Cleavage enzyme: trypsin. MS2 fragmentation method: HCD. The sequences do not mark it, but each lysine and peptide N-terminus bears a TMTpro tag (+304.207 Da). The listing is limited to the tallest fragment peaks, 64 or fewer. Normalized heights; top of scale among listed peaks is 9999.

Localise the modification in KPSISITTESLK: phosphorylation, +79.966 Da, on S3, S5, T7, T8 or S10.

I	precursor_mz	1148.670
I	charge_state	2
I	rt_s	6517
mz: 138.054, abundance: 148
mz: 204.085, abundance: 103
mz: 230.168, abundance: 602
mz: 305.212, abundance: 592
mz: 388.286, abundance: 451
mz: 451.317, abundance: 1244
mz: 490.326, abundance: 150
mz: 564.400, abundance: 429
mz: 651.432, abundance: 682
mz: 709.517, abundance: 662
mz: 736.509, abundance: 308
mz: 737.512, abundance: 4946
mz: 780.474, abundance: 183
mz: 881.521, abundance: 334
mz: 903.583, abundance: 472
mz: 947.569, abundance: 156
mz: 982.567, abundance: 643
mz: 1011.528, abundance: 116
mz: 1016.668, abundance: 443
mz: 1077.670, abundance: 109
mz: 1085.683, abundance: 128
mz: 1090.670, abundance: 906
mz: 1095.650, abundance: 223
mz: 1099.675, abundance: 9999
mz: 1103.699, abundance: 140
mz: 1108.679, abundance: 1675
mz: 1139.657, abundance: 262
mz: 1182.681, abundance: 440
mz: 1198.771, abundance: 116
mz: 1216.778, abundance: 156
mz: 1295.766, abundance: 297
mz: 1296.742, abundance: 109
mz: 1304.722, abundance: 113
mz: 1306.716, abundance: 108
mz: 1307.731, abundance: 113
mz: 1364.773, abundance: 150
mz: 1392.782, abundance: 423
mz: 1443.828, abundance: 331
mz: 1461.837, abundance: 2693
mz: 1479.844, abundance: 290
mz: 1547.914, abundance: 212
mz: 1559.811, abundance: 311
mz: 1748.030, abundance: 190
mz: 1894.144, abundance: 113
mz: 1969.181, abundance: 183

The modification must be on S3, not on S5, to fit y8 at 1182.681 and y9 at 1295.766. The ions y6 at 982.567, y8 at 1182.681 and y9 at 1295.766 fit S3 and not T7. Fits S3, not T8: y5 at 881.521, y6 at 982.567 and y8 at 1182.681. The position is S3, as in KPS[Phospho]ISITTESLK.

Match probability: 99%
Fragment annotation: {"whole tag": 305.21, "y1": 451.32, "y2": 564.40, "y3": 651.43, "a1": 709.52, "b1": 737.51, "y4": 780.47, "y5": 881.52, "b3-H3PO4": 903.58, "y6": 982.57, "b4-H3PO4": 1016.67, "y7": 1095.65, "p-H3PO4 2+": 1099.68, "b5-H3PO4": 1103.70, "p-H2O 2+": 1139.66, "y8": 1182.68, "b6-H3PO4": 1216.78, "y9": 1295.77, "b6-H2O": 1296.74, "y11-H3PO4": 1461.84, "b9-H3PO4": 1547.91, "y11": 1559.81, "b11-H3PO4": 1748.03}